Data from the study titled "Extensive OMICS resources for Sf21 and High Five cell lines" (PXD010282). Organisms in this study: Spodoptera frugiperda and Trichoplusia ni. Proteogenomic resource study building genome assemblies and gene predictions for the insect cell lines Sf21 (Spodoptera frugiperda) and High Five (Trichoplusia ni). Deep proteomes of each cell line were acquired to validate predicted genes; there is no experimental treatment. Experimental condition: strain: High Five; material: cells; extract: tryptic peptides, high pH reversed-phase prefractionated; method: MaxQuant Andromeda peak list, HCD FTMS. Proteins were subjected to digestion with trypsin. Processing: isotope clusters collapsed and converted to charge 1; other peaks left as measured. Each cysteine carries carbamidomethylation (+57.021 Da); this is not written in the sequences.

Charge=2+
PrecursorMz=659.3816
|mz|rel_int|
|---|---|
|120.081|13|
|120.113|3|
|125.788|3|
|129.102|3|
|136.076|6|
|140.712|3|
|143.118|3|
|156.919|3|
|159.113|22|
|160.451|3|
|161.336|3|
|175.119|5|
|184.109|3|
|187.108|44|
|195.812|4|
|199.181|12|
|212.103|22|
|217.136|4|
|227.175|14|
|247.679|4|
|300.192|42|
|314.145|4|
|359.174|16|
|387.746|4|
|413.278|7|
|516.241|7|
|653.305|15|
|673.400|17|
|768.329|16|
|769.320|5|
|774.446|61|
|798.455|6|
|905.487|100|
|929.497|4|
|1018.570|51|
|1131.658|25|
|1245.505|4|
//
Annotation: y(8) = 905.49 | y(7) = 774.45 | y(9) = 1018.57 | b(2) = 187.11 | b(3) = 300.19 | y(10) = 1131.66 | a(2) = 159.11 | y(6) = 673.40 | int(LL) = 227.18 | int(LL-28) = 199.18 | b(4) = 413.28 | y(1) = 175.12
Plausible peptides:
- SVLLMTSNAIIR: 0.99
PTMs: none
Calculated mass: 1316.7486 Da
Mass error: +0.0 ppm
Explained intensity: 72%
Bonds covered: 6 of 11
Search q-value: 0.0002
Protein: Protein purity of essence (LOC113494523, A0A7E5VK81)
Position in protein: 808-819
Species: Trichoplusia ni
Observed mass: 1316.749 Da
Order not fixed by the main ion series: S1-V2, S7-I11